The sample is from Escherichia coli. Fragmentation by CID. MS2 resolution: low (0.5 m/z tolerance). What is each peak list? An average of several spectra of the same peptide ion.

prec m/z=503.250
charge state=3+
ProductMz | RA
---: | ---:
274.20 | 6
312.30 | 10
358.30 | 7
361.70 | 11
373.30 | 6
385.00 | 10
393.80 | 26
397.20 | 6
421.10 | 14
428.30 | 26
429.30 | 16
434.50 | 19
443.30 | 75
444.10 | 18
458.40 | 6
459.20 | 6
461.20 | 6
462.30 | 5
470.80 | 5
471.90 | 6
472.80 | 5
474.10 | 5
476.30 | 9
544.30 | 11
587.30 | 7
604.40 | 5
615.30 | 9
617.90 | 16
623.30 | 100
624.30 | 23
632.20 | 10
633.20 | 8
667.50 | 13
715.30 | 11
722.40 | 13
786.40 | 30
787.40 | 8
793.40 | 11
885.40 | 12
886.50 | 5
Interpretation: SRDDLQAVM(+15.99)AMVR
Confidence: favoured
Close rivals: SRDDLQAVMAM(+15.99)VR (outside chance)
Same sequence; the site is what is uncertain.
Protein match: Nucleotide-binding protein YajQ (yajQ, P0A8E7); Position in protein: 136-148; Organism: Escherichia coli
What each peak is (top candidate): 623.30 = y(5), 443.30 = b(8)++, 786.40 = b(7), 393.80 = b(7)++, 624.30 = y(5) iso1, 617.90 = b(11)++, 722.40 = y(6), 667.50 = b(12)++, 885.40 = b(8), 715.30 = b(6), 361.70 = y(6)++, 793.40 = y(7), 312.30 = y(5)++, 476.30 = y(4), 787.40 = b(7) iso1, 358.30 = b(6)++, 587.30 = b(5), 397.20 = y(7)++, 274.20 = y(2), 461.20 = y(8)++, 474.10 = b(4), 886.50 = b(8) iso1